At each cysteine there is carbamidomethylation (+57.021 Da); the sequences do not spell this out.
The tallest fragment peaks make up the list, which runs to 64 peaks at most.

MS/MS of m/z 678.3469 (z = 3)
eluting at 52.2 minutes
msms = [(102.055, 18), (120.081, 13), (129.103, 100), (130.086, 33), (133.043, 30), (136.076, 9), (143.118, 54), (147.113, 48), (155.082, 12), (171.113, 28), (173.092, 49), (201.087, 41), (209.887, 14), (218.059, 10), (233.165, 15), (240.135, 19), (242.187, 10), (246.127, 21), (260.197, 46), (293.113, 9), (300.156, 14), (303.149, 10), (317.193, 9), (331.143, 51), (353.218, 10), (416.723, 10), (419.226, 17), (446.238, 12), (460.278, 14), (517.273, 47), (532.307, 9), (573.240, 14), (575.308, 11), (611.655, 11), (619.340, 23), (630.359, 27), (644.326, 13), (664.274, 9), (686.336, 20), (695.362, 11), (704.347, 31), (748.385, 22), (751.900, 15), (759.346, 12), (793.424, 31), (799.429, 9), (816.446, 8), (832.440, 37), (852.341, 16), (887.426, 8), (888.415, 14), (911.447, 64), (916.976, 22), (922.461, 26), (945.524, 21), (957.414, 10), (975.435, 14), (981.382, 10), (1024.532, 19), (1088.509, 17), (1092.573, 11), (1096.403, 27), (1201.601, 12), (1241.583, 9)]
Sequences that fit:
1. AESDKIDESLLKEDAEIK	0.99
Modified residues: none
Formula: C86H145N21O35
Calculated mass: 2032.0212 Da
Precursor error: -1.1 ppm
Source protein: Glycine--tRNA ligase beta subunit (glyS, Q182B8)
Protein positions: 593-610
Organism: Clostridioides difficile
Neutral mass: 2032.019 Da
Order not shown by the fragments: A1-E2, S3-K5, E8-S9, A15-E16
What each peak is:
mz,ion
102.055,Imm-E
129.103,y1-H2O
130.086,y1-NH3
147.113,y1
173.092,a2
201.087,b2
242.187,y2-H2O
260.197,y2
416.723,y7²⁺
460.278,y4
575.308,y5
611.655,y16³⁺
644.326,b6
686.336,y6-H2O
695.362,y12²⁺
704.347,y6
751.900,y13²⁺
759.346,b7
832.440,y7
887.426,b16²⁺
916.976,y16²⁺
945.524,y8
957.414,b9-H2O
975.435,b9
1088.509,b10
1201.601,b11

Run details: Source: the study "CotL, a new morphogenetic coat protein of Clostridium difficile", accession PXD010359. Source organism: Clostridioides difficile 630. Sample conditions: strain: 630; material: spores; extract: total spore proteins, urea 8 M. Protease: trypsin. The peptide ions were fragmented by HCD; the mass spectrometer was Q Exactive HF.